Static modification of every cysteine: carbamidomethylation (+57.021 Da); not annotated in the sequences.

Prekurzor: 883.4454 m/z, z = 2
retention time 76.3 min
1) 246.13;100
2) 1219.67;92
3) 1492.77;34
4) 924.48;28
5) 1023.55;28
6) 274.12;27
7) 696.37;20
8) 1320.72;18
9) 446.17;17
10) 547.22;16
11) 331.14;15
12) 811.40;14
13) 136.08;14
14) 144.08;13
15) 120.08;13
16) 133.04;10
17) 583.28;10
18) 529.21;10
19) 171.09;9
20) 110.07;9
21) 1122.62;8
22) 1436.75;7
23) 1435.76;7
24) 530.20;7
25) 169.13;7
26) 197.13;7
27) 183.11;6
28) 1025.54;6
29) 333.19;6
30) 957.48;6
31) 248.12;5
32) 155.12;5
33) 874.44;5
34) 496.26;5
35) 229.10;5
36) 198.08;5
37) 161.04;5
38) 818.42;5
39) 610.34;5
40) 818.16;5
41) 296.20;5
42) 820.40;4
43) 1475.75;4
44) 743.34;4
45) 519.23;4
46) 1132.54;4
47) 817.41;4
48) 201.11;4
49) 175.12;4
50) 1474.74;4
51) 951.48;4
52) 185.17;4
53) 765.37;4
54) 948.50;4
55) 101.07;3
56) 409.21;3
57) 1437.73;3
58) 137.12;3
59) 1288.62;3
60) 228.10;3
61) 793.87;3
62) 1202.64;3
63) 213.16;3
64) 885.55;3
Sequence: CIGDTPVVLDLSYASR 0.99
Modifications: only the fixed ones
Calculated mass: 1764.8716 Da
Mass error: +2.6 ppm
Share of listed intensity explained: 77%
Bond coverage: 13 of 15
Order not fixed by the main ion series: C1-I2, A14-S15
Identified fragments: a1 (133.04); imm Y (136.08); PV-CO internal (169.13); y1 (175.12); VL-CO internal (185.17); PV internal (197.13); VL internal (213.16); a2 (246.13); b2 (274.12); PVV internal (296.20); b3 (331.14); y3 (333.19); b4 (446.17); y4 (496.26); a5 (519.23); b5-H2O (529.21); b5 (547.22); y5 (583.28); y11^2+ (610.34); y6 (696.37); b7 (743.34); y7 (811.40); prec-H2O^2+ (874.44); y8 (924.48); y9 (1023.55); y10 (1122.62); y11-NH3 (1202.64); y11 (1219.67); y12 (1320.72); y13 (1435.76); y13 isotope (1436.75); y14-H2O (1474.74); y14-NH3 (1475.75); y14 (1492.77)

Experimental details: The sample comes from Homo sapiens. Experimental condition: extract: whole proteome; method: triplex SILAC (light/medium/heavy), basic reversed-phase fractionation, Q Exactive; silac mix: light DMSO, medium lenalidomide 1 uM, heavy lenalidomide 10 uM; fraction: 11. Protease: trypsin. Frag. method: HCD.